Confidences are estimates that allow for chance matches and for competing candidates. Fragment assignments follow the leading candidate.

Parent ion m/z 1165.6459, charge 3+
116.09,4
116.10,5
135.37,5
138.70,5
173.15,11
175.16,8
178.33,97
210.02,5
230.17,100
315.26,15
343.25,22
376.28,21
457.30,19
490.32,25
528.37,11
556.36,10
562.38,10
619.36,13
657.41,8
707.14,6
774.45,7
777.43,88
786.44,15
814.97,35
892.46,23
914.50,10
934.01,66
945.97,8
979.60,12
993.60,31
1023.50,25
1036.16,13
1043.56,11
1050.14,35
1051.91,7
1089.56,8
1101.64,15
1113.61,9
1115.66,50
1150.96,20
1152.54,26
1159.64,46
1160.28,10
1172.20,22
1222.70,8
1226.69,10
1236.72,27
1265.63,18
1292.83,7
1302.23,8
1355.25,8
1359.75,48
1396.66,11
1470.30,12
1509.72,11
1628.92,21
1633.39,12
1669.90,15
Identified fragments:
ion	m/z
cleaved tag	230.17
a(1)	315.26
b(1)	343.25
y(1)	376.28
b(2)	457.30
y(2)	490.32
a(3)	528.37
b(3)	556.36
y(3)	619.36
b(4)	657.41
y(5)	777.43
b(10)++	814.97
y(6)	892.46
y(12)++	934.01
b(11)++	993.60
y(7)	1023.50
b(7)	1043.56
b(12)++	1050.14
b(13)++	1115.66
y(8)	1152.54
p-H2O+++	1159.64
b(14)++	1172.20
y(15)++	1226.69
b(15)++	1236.72
y(9)	1265.63
b(16)++	1302.23
y(17)++	1355.25
b(17)++	1359.75
y(10)	1396.66
y(19)++	1470.30
b(10)	1628.92
Suggested sequence: (+229.16)-LNVTEQEK(+229.16)IDK(+229.16)LMIEMDGTENK(+229.16) (confidence 99%)
Modifications: a TMT 6/10/11-plex tag on the N-terminus, a TMT 6/10/11-plex tag on K8, a TMT 6/10/11-plex tag on K11 and a TMT 6/10/11-plex tag on K22
Elemental formula: C140[13C]16H264N32[15N]4O48S2
Monoisotopic mass: 3493.9183 Da
Precursor error: -0.7 ppm
Explained intensity: 72%
Backbone bonds with an ion: 17 of 21
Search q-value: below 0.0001
Protein match: Alpha-enolase (ENO1, P06733)
Taxon: Homo sapiens

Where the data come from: The sample is from Homo sapiens. Sample details: material: cultured cells. The proteins were cleaved with trypsin. Data were collected with HCD fragmentation on Orbitrap Fusion Lumos.